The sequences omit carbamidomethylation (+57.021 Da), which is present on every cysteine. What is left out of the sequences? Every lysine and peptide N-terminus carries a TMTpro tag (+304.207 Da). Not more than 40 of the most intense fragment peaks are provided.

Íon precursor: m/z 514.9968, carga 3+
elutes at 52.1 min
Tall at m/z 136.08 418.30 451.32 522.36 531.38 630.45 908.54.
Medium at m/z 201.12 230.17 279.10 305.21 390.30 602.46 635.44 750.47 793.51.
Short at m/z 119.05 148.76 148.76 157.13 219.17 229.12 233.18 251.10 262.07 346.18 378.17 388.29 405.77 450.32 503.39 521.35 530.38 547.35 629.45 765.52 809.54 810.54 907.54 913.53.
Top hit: LLVYDIAK
Est. probability: 0.99
Calculated mass: 1541.9678 Da
Precursor error: +0.5 ppm
Explained intensity: 92%
Cleavages seen: 7 of 7
Interpreted peaks:
522.36 y2
908.54 b5
630.45 b3
531.38 b2
451.32 y1
136.08 Imm-Y
418.30 b1
279.10 YD internal
635.44 y3
750.47 y4
201.12 DI-CO internal
793.51 b4
305.21 tag ion
602.46 a3
390.30 a1
378.17 VYD internal
503.39 a2
913.53 y5
251.10 YD-CO internal
229.12 DI internal
765.52 a4

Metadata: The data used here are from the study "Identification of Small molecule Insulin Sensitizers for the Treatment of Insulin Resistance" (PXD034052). Sample origin: Mus musculus. Experimental condition: multiplex: pooled TMTpro-16plex channels of mixed experimental conditions. Enzyme: trypsin. For these measurements the instrument was Orbitrap Eclipse and fragmentation was done by HCD.